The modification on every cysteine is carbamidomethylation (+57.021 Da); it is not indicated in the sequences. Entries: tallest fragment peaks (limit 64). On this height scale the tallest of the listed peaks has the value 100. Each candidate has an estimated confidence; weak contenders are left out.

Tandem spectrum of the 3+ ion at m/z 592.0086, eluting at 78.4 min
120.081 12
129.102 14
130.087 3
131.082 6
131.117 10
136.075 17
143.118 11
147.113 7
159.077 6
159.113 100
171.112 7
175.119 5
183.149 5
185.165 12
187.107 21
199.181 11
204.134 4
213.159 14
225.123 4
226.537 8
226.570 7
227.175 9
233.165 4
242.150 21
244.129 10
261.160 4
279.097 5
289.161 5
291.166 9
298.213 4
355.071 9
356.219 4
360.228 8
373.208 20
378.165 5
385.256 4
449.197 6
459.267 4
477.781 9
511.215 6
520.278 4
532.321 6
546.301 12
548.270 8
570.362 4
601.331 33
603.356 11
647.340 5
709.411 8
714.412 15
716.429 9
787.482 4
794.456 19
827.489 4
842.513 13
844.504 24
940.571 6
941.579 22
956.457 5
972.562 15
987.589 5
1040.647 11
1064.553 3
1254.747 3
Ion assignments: 159.113 [a(2)], 601.331 [y(7)], 941.579 [y(10)], 187.107 [b(2)], 373.208 [y(4)-NH3], 794.456 [y(16)²⁺], 136.075 [imm. Y], 714.412 [y(8)], 129.102 [y(1)-H2O], 842.513 [y(9)], 1040.647 [y(11)], 143.118 [internal-GL-CO], 244.129 [b(3)], 291.166 [y(3)], 709.411 [y(14)²⁺], 147.113 [y(1)], 171.112 [internal-GL], 279.097 [internal-YD], 378.165 [internal-YDV], 570.362 [y(12)²⁺], 204.134 [y(2)], 520.278 [b(5)], 298.213 [internal-VVV], 130.087 [y(1)-NH3], 1254.747 [y(13)]
Possible sequences:
  SVGLYDVVVKLPGGVSGK 99%
Modified residues: none
Precursor mass error: +0.2 ppm
Backbone bonds with an ion: 13 of 17
Protein match: Large ribosomal subunit protein bL9 (rplI, A0ABX5QRL1)
Precursor neutral mass: 1773.004 Da

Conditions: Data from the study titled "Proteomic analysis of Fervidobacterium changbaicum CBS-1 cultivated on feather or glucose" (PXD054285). The specimen is from Fervidobacterium changbaicum. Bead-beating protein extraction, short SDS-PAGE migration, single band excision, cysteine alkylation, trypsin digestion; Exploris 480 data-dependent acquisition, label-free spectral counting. The sample: strain: CBS-1; genome: CP026721. The digestion used trypsin. Spectrometer: Orbitrap Exploris 480.